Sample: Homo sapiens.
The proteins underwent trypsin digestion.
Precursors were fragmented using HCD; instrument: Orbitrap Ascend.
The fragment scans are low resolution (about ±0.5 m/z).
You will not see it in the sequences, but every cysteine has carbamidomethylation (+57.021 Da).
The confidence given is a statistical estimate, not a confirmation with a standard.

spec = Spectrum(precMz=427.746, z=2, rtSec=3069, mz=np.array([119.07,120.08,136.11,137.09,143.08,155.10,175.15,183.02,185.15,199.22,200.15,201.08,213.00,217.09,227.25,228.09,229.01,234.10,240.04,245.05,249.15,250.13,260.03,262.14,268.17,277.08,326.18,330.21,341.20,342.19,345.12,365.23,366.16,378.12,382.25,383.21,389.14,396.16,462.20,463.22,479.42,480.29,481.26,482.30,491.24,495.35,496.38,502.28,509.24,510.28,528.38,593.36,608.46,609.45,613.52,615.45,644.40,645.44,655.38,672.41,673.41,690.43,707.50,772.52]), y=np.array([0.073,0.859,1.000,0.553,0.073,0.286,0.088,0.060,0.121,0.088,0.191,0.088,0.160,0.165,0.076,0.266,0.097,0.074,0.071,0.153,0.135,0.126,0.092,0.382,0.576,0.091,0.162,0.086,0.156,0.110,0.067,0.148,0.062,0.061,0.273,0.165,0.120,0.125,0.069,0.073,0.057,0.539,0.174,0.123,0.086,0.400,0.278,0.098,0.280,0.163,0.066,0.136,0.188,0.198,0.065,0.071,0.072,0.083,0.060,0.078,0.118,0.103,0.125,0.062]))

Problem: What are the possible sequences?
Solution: FNIPDLK(+8.01) - 99%

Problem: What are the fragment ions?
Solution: 155.10 = y1; 234.10 = a2; 245.05 = b2-NH3; 262.14 = b2; 268.17 = y2; 365.23 = y3-H2O; 383.21 = y3; 462.20 = y4-H2O; 463.22 = y4-NH3; 480.29 = y4; 481.26 = y4 isotope; 593.36 = y5; 672.41 = a6; 707.50 = y6

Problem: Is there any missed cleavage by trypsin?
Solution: It has none.

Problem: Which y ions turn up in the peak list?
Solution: y1, y2, y3, y4, y5 and y6.

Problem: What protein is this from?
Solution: V-type proton ATPase subunit C 1 (ATP6V1C1, P21283), residues 38 to 44.

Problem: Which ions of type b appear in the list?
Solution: b2.